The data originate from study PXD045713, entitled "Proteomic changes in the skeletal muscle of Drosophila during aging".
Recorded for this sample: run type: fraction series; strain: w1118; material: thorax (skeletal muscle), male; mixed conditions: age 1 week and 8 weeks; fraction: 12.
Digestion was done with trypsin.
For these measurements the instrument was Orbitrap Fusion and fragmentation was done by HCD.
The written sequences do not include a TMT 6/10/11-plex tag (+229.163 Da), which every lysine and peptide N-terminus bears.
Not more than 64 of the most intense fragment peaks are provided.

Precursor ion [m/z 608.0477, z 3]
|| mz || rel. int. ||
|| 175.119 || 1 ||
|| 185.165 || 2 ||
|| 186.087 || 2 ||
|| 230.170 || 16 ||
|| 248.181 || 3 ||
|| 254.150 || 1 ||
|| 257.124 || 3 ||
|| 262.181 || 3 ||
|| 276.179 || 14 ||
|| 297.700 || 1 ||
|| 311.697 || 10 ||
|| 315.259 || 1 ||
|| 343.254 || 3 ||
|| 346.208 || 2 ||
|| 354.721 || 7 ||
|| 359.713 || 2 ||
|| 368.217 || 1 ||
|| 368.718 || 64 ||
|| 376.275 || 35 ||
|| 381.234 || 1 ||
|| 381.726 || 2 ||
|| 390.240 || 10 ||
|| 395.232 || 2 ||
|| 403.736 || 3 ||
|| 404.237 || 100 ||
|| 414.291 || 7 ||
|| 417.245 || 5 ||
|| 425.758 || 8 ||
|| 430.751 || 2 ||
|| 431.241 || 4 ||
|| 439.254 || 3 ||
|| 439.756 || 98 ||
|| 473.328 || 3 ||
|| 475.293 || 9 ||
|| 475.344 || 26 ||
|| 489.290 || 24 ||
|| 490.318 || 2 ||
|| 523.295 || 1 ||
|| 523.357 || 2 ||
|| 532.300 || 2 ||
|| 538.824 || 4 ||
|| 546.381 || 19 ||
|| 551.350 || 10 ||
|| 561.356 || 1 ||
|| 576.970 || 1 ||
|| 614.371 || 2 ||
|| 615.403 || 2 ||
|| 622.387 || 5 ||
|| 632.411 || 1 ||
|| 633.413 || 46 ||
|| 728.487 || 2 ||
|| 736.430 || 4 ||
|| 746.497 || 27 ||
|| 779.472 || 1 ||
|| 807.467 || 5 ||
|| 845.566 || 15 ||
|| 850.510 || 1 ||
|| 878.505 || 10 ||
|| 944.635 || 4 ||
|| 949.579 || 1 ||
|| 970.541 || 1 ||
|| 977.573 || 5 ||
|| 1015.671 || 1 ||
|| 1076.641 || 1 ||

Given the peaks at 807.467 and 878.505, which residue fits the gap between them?
The gap amounts to 71.038; the matching residue is alanine (A) at residue mass 71.037.

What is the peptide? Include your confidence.
* LAHANAAVVLSAVK (prob. 0.99)

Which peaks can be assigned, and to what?
y1 +K 376.275 | y2 +V 475.344 | y3 +A 546.381 | y4 +S 633.413 | y5 +L 746.497 | y6 +V 845.566 | y7 +V 944.635 | y8 +A 1015.671 | b1 +L 343.254 | b2 +A 414.291 | b3 +H 551.350 | b3++ 276.179 | b4 +A 622.387 | b4++ 311.697 | b5 +N 736.430 | b5++ 368.718 | b6 +A 807.467 | b6++ 404.237 | b7 +A 878.505 | b7++ 439.756 | b8 +V 977.573 | b8++ 489.290 | b9 +V 1076.641 | b9++ 538.824 | y4-H2O 615.403 | y5-H2O 728.487 | b5-H2O++ 359.713 | b6-H2O++ 395.232 | b7-H2O++ 430.751 | b7-NH3++ 431.241 | a1 315.259 | a3 523.357 | a6 779.472 | a7 850.510 | a8 949.579 | AN internal 186.087 | ANA internal 257.124 | whole tag 230.170

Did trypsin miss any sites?
No.